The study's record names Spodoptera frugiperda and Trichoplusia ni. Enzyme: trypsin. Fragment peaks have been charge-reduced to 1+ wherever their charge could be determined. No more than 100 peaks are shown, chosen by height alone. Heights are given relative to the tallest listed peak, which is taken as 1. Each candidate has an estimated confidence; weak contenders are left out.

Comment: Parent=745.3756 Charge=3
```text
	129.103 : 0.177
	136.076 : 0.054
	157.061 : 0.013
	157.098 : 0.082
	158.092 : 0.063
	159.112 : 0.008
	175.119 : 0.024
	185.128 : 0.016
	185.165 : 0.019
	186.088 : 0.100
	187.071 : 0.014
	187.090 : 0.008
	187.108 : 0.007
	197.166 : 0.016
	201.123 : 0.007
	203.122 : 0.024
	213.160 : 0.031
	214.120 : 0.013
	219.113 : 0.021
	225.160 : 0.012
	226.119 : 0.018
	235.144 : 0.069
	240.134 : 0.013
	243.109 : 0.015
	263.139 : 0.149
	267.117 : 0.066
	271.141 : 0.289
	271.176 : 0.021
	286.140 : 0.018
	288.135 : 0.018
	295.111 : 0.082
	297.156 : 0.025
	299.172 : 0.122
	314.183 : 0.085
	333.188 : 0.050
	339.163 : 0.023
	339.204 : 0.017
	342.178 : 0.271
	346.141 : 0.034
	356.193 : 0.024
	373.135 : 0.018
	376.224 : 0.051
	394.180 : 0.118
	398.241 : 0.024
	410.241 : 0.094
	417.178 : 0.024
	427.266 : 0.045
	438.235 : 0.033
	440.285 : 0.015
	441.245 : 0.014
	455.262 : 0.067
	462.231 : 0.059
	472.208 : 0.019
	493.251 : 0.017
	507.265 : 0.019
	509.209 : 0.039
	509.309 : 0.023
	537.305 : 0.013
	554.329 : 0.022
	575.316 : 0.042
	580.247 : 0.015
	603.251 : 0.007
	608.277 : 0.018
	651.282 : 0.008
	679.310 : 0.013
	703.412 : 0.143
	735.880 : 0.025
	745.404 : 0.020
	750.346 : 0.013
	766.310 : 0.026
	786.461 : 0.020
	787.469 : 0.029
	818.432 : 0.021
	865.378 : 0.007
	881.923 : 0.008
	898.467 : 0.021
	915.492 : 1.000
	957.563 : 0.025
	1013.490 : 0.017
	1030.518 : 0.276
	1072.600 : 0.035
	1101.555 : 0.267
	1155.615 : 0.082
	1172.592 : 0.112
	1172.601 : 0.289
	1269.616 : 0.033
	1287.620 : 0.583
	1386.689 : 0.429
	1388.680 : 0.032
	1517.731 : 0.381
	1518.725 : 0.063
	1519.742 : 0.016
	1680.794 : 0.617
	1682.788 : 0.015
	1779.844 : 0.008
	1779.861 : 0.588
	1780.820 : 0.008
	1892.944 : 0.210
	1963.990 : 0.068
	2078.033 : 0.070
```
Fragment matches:
129.103  a2
136.076  imm. Y
157.098  b2
158.092  y1-NH3
175.119  y1
185.128  internal AI
185.165  internal IV-CO
186.088  internal NA
187.071  internal DA
187.090  internal NA 13C
213.160  internal IV
214.120  internal VN
235.144  internal VY-CO
263.139  internal VY
267.117  internal YM-CO
271.141  b3
286.140  internal VDA
295.111  internal YM
299.172  internal NAI
314.183  a4
333.188  y3
342.178  b4
346.141  internal MVD
373.135  internal DAAD
376.224  internal IVY
394.180  internal VYM
398.241  internal VNAI
417.178  internal MVDA
427.266  a5
438.235  b5-NH3
455.262  b5
462.231  y4
493.251  internal VYMV
507.265  internal IVYM
509.209  internal YMVD
537.305  b6-NH3
554.329  b6
575.316  y5
703.412  y6
818.432  y7
881.923  y16-NH3 2+
898.467  y8-NH3
915.492  y8
1013.490  y9-NH3
1030.518  y9
1101.555  y10
1172.592  y11
1269.616  y12-H2O
1287.620  y12
1386.689  y13
1517.731  y14
1518.725  y14 13C
1680.794  y15
1779.861  y16
1892.944  y17
1963.990  y18
2078.033  y19
Interpretation: GVNAIVYMVDAADPDKIEASR
Reliability: high, 99%
Mods: none
Formula: C96H156N26O33S
Calculated mass: 2233.1049 Da
Precursor error: +0.0 ppm
Bond coverage: 18 of 20
Residues the ladder does not order: G1-V2, A19-S20